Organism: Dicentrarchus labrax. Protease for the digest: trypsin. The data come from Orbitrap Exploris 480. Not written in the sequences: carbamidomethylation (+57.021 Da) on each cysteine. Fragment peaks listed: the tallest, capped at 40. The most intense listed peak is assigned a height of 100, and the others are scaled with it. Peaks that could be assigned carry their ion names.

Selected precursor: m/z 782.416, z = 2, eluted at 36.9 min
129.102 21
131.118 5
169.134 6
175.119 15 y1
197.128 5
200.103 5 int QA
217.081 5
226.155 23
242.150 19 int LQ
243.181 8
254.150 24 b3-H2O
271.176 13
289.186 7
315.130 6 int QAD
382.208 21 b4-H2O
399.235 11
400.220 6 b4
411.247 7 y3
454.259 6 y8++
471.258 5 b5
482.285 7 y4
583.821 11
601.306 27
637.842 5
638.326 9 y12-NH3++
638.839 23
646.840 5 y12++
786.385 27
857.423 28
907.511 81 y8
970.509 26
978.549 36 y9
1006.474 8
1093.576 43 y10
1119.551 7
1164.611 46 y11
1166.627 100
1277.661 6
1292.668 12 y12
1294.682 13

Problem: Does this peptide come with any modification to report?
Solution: No reportable modification.

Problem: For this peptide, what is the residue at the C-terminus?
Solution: Residue: arginine (R).

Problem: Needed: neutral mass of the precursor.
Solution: Neutral mass: 1562.817 Da; formula: (m/z − 1.00728) × 2.

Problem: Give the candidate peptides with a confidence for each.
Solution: {"ASLQADAPSQLAHVR": "99%"}

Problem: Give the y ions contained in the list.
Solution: y1, y3, y4, y8, y9, y10, y11 and y12.

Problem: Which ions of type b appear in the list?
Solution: b4 and b5.

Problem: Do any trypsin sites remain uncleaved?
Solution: No, none.

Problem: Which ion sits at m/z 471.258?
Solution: m/z 471.258, ion b5, the first 5 residues (ASLQA), charge 1+.